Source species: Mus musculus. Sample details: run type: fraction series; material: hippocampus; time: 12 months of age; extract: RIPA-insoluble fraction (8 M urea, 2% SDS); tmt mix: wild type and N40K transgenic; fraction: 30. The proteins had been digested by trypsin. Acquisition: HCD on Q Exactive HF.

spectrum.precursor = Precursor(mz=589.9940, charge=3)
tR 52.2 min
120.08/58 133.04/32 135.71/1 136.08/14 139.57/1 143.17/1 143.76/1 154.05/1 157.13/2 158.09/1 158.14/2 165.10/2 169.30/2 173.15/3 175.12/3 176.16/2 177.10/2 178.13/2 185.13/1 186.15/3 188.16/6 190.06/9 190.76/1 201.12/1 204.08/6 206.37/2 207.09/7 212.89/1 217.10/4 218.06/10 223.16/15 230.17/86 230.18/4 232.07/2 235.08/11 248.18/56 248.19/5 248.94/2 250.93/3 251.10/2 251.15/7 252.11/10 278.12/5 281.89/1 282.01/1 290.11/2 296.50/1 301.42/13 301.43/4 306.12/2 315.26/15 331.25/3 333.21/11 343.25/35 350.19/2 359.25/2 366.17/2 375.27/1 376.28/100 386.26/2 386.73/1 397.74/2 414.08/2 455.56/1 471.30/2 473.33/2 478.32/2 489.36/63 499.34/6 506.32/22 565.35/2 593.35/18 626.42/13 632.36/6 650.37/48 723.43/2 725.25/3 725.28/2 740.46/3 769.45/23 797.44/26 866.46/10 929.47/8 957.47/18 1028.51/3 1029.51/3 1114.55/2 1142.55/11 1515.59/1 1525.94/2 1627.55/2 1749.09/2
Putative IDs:
- (tmt)-LYSGFC(cam)ANHIK(tmt) - 0.99
Monoisotopic mass: 1766.9544 Da | Share of listed intensity explained: 73% | Source protein: Rho guanine nucleotide exchange factor TIAM2 (Tiam2, Q6ZPF3) | Location: 1221-1231 | Species: Mus musculus | Precursor neutral mass: 1766.960 Da | Order taken from the database: none
Peak labels: 120.08 -> imm F; 133.04 -> imm C(cam); 136.08 -> imm Y; 204.08 -> internal-C(cam)A-CO; 223.16 -> internal-HI-CO; 230.17 -> cleaved tag; 232.07 -> internal-C(cam)A; 251.10 -> internal-YS; 251.15 -> internal-HI; 252.11 -> internal-NH; 315.26 -> a1; 343.25 -> b1; 359.25 -> y1-NH3; 376.28 -> y1; 397.74 -> y5-NH3 2+; 478.32 -> a2; 489.36 -> y2; 506.32 -> b2; 565.35 -> a3; 593.35 -> b3; 626.42 -> y3; 632.36 -> b4-H2O; 650.37 -> b4; 723.43 -> y4-NH3; 740.46 -> y4; 769.45 -> a5; 797.44 -> b5; 929.47 -> a6; 957.47 -> b6; 1028.51 -> b7; 1029.51 -> b7 M+1; 1114.55 -> a8; 1142.55 -> b8